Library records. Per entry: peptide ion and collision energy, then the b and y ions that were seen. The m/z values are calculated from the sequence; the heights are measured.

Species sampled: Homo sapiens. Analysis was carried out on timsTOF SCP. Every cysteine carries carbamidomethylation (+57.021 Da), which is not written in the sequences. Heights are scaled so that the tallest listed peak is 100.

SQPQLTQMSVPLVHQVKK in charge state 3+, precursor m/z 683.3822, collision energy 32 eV
```
275.208  45.1% y2
474.803  41.6% y8(2+)
502.335  37.3% y4
554.293  29.6% b5
639.394  14.1% y5
697.403  100.0% y12(2+)
738.462  24.6% y6
804.469  13.4% y14(2+)
914.440  16.2% b8
917.024  69.7% y16(2+)
948.599  26.8% y8
```

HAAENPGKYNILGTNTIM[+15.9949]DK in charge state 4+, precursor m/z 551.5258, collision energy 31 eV
```
209.103  29.9% b2
262.140  39.5% y2
280.140  28.6% b3
310.643  14.3% b6(2+)
312.157  32.6% y5(2+)
339.154  100.0% b7(2+)
403.201  46.9% b8(2+)
409.175  89.1% y3
409.183  100.0% b4
419.702  57.1% y7(2+)
484.733  74.2% b9(2+)
522.259  37.4% y4
523.226  89.1% b5
541.754  53.8% b10(2+)
561.297  73.5% y10(2+)
598.296  25.2% b11(2+)
618.319  70.1% y11(2+)
620.279  66.0% b6
623.307  40.8% y5
677.300  28.6% b7
737.350  43.5% y6
790.894  44.2% b15(2+)
792.409  31.3% y14(2+)
805.395  34.0% b8
838.398  14.3% y7
895.419  19.7% y8
1008.503  13.6% y9
```

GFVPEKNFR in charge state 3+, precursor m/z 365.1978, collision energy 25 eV
```
322.187  55.1% y2
395.714  65.2% y6(2+)
436.230  100.0% y3
460.237  41.6% b8(2+)
564.325  60.7% y4
693.368  60.7% y5
```

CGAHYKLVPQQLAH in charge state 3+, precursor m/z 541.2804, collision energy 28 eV
```
227.114  33.6% y2
289.096  31.4% b3
298.661  65.0% y5(2+)
340.198  23.6% y3
347.188  100.0% y6(2+)
359.160  70.0% b6(2+)
396.722  35.0% y7(2+)
415.703  55.7% b7(2+)
426.155  30.7% b4
465.237  18.6% b8(2+)
468.257  6.4% y4
513.763  46.4% b9(2+)
577.792  24.3% b10(2+)
589.219  42.1% b5
596.315  50.7% y5
598.843  34.3% y10(2+)
667.372  42.8% y11(2+)
693.368  82.9% y6
717.314  22.9% b6
792.436  39.3% y7
830.398  33.6% b7
929.466  15.7% b8
```

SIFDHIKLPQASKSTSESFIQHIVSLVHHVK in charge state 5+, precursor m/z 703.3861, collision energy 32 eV
```
348.192  45.2% b3
383.240  66.7% y3
410.245  100.0% y7(2+)
421.232  75.3% b7(2+)
516.322  64.5% y9(2+)
520.299  60.2% y4
526.300  47.3% b9(2+)
590.330  57.0% b10(2+)
600.278  43.0% b5
619.367  57.0% y5
713.362  55.9% b6
733.412  19.4% b13(2+)
819.484  52.7% y7
841.457  22.6% b7
918.552  9.7% y8
930.510  68.8% y16(2+)
1024.550  89.3% y18(2+)
```

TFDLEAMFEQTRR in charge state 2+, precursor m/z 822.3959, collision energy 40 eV
```
249.123  100.0% b2
364.150  95.9% b3
477.234  47.3% b4
560.326  70.3% y4
677.314  68.9% b6
689.369  54.1% y5
836.437  60.8% y6
967.478  50.0% y7
1167.557  66.2% y9
```

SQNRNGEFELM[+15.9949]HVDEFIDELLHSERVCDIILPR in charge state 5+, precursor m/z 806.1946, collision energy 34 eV
```
272.172  95.9% y2
467.212  72.7% b8(2+)
486.242  55.6% b4
588.276  67.7% b10(2+)
611.424  29.3% y5
635.850  43.4% y10(2+)
679.366  22.2% y11(2+)
730.323  73.7% b12(2+)
747.896  58.6% y12(2+)
786.349  100.0% b7
804.438  46.5% y13(2+)
901.892  58.6% b15(2+)
975.426  51.5% b16(2+)
```

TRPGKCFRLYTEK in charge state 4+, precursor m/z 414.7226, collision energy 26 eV
```
258.156  59.4% b2
377.203  33.7% y3
412.230  35.6% b4
424.216  72.3% b7(2+)
502.266  92.1% b8(2+)
540.266  60.4% y4
540.325  34.6% b5
558.779  74.3% y8(2+)
558.808  76.2% b9(2+)
622.826  33.7% y9(2+)
640.340  100.0% b10(2+)
651.337  84.2% y10(2+)
653.350  39.6% y5
700.356  41.6% b6
809.452  74.3% y6
956.520  36.6% y7
```